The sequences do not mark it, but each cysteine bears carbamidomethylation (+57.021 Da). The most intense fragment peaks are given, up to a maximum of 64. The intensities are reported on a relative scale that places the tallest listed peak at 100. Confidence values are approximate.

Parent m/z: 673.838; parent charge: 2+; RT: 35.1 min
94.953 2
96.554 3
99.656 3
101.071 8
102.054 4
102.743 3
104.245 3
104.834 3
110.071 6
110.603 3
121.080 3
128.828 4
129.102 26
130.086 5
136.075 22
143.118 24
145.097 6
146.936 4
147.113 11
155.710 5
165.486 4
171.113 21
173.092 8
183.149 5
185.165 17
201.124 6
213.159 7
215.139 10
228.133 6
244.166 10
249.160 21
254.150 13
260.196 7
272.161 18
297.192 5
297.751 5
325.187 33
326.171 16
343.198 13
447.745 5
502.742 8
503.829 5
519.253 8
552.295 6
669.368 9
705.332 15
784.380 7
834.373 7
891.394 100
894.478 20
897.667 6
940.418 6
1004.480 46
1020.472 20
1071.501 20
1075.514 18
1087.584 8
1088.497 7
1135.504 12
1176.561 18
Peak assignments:
519.253 → y4
705.332 → y5
834.373 → y6
891.394 → y7
1004.480 → y8
502.742 → y8(2+)
1075.514 → y9
1176.561 → y10
171.113 → b2
272.161 → b3
343.198 → b4
1071.501 → b10
254.150 → b3-18
325.187 → b4-18
143.118 → a2
244.166 → a3
145.097 → int. TA-28
173.092 → int. TA
201.124 → int. VT
102.054 → imm. E
ID: AVTAIGEWNETR - 99%
Molecular formula: C58H91N17O20; Theoretical neutral mass: 1345.6626 Da; Intensity explained: 54%; Bond coverage: 8 of 11; Precursor neutral mass: 1345.661 Da

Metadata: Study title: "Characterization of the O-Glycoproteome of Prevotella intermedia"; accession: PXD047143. Organism(s): Prevotella intermedia ATCC 25611 = DSM 20706. Sample details: strain: ATCC 25611. Enzyme: trypsin. The data come from Orbitrap Fusion Lumos.